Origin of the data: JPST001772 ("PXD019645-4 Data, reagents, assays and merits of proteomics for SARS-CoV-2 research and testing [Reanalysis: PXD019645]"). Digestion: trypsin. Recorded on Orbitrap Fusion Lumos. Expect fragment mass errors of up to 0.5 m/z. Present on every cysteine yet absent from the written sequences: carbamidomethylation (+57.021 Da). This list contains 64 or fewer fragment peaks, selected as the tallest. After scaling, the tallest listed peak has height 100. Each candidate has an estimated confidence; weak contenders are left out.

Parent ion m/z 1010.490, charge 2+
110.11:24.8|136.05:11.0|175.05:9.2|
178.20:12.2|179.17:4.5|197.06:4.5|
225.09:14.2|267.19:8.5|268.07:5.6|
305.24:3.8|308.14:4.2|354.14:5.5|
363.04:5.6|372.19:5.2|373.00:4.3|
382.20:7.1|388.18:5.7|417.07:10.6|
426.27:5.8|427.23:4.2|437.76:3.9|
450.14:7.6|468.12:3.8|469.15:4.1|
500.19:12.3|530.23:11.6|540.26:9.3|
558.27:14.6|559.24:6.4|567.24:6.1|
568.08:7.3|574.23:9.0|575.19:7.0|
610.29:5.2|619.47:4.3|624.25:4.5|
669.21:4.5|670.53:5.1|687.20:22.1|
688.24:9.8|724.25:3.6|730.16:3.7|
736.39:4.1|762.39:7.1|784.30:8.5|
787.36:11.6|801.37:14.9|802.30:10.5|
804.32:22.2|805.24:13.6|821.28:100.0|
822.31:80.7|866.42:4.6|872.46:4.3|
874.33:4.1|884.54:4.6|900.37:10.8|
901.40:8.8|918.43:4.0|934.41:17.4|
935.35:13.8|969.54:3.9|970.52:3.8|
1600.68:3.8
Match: IGYSHENVSVIPNCQFR [firm]
Formula: C88H134N26O27S
Cleavages seen: 9 of 16
Observed mass: 2018.965 Da
Residues whose order the peaks leave open: I1-H5, S9-V10, N13-C14, Q15-F16
Peak assignments: 110.11 (imm. H), 136.05 (imm. Y), 175.05 (y(1)), 305.24 (y(2)-NH3), 450.14 (y(3)), 530.23 (a(5)), 540.26 (b(5)-H2O), 558.27 (b(5)), 559.24 (b(5) M+1), 669.21 (b(6)-H2O), 687.20 (b(6)), 688.24 (b(6) M+1), 724.25 (y(5)), 784.30 (b(7)-NH3), 801.37 (b(7)), 804.32 (y(6)-NH3), 805.24 (y(6)-NH3 M+1), 821.28 (y(6)), 872.46 (a(8)), 900.37 (b(8)), 934.41 (y(7)), 969.54 (b(9)-H2O)